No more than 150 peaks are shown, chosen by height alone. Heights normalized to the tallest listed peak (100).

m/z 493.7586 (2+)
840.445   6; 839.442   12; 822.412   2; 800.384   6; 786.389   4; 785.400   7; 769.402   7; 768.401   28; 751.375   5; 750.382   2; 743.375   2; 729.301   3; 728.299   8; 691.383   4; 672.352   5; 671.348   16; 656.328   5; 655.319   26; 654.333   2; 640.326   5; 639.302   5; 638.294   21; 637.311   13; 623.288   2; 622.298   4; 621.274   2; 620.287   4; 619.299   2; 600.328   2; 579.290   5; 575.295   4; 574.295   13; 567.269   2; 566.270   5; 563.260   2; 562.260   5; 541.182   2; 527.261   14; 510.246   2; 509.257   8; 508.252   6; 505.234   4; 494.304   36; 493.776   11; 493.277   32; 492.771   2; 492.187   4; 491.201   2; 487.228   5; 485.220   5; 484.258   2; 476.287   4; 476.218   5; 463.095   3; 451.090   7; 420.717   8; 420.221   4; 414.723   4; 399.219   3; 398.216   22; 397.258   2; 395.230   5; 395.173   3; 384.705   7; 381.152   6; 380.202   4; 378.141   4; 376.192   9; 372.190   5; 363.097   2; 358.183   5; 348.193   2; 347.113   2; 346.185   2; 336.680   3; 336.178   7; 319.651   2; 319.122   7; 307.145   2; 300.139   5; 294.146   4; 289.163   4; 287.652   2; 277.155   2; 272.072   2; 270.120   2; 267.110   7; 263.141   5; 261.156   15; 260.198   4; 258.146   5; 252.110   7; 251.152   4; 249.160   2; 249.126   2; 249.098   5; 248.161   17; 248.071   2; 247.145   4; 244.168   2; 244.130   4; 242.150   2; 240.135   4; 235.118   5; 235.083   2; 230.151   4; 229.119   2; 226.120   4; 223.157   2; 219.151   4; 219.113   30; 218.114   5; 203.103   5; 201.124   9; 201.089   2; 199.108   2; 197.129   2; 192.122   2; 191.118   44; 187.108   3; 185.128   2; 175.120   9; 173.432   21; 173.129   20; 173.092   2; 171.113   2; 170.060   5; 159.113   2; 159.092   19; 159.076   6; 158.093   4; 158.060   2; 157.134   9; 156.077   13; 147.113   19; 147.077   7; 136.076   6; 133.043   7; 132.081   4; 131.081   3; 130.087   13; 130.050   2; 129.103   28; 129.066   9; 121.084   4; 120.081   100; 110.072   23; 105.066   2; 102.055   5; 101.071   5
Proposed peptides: {"FAIQEHNK": "secure"}
PTMs: none
Calculated monoisotopic mass: 985.4981 Da
Mass error: +4.6 ppm
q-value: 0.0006
Source protein: Cysteine proteinase inhibitor 3 (CYS3, Q41906)
Taxon: Arabidopsis thaliana
Residues whose order the peaks leave open: none
Assigned peaks: 120.081 immonium F, 191.118 a2, 219.113 b2, 129.103 y1-H2O, 768.401 y6, 655.319 y5, 110.072 immonium H, 398.216 y3, 638.294 y5-NH3, 147.113 y1, 261.156 y2, 527.261 y4, 130.087 y1-NH3, 637.311 y5-H2O, 839.442 y7, 157.134 int(AI-CO), 376.192 y6-NH3 2+, 769.402 y6 isotope, 252.110 int(HN), 384.705 y6 2+, 267.110 int(EH), 840.445 y7 isotope, 508.252 int(IQEH), 381.152 int(EHN), 101.071 immonium Q, 751.375 y6-NH3, 639.302 y5-NH3 isotope, 656.328 y5 isotope, 249.098 int(EH-H2O), 102.055 immonium E, 380.202 y3-H2O, 420.221 y7 2+, 121.084 immonium F isotope, 244.130 y2-NH3, 399.219 y3 isotope, 242.150 int(IQ), 319.651 y5-NH3 2+, 185.128 int(AI), 192.122 a2 isotope, 822.412 y7-NH3

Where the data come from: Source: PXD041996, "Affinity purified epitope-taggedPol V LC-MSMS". Taxon: Arabidopsis thaliana. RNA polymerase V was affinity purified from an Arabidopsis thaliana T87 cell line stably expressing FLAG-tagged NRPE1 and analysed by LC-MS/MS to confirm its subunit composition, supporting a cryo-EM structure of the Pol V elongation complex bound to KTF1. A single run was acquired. Sample conditions: strain: T87 cell line; material: cultured cells; genotype: stably expressing 3xFLAG-10xHis-NRPE1 and GFP; extract: anti-FLAG affinity purified Pol V complex; medium: JPL3 medium. The digest was prepared with trypsin. Fragmentation by HCD; spectra measured on Q Exactive.